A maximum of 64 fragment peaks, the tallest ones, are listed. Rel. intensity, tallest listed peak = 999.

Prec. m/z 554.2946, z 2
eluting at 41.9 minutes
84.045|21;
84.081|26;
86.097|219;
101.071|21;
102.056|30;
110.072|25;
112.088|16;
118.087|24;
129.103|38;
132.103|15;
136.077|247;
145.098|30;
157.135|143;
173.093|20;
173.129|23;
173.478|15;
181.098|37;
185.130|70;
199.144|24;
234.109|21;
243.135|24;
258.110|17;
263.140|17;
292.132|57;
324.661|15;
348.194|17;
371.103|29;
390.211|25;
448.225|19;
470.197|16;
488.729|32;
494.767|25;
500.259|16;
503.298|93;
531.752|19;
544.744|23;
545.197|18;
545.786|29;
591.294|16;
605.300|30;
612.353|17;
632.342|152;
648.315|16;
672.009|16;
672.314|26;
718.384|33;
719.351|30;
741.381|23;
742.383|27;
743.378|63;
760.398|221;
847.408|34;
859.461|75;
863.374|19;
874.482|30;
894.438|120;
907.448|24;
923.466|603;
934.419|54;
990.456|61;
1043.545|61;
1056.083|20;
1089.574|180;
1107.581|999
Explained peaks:
mz,ion
234.109,y2 +NT
390.211,y3 +R
503.298,y4 +I
632.342,y5 +E
760.398,y6 +Q
923.466,y7 +Y
185.130,b2 +AI
348.194,b3 +Y
605.300,b5 +QE
718.384,b6 +I
874.482,b7 +R
494.767,b8^2 +N
102.056,y1-H2O
742.383,y6-H2O
743.378,y6-NH3
157.135,a2
545.786,precursor-NH3^2
1107.581,precursor
243.135,int EI
258.110,int QE
292.132,int YQ
84.045,imm E-H2O
86.097,imm L/I
101.071,imm Q
112.088,imm R-NH3
136.077,imm Y
Proposed peptide: AIYQEIRNT - secure
Modified residues: none
Calculated mass: 1106.5720 Da
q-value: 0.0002
Protein match: Transcription elongation factor A protein 1 (TCEA1, P23193)
Residues: 175-183
Protein's organism: Homo sapiens
Probable second peptide in the scan: HLDPQGAQEL/2 at m/z 554.28, with y1 132.103, b5 591.294, b6 648.315, b7 719.351, b8 847.408

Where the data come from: The material is from Homo sapiens. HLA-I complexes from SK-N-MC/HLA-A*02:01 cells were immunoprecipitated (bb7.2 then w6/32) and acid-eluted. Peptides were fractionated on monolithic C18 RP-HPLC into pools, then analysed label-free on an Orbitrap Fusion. The sample: run type: fraction series; strain: SK-N-MC expressing HLA-A*02:01; material: cells; health: Ewing sarcoma; treatment: untreated; extract: HLA class I peptides (bb7.2 immunoprecipitation); fraction: 4. No protease digestion was performed before the peptides were measured. What were the spectra measured on? Orbitrap Fusion.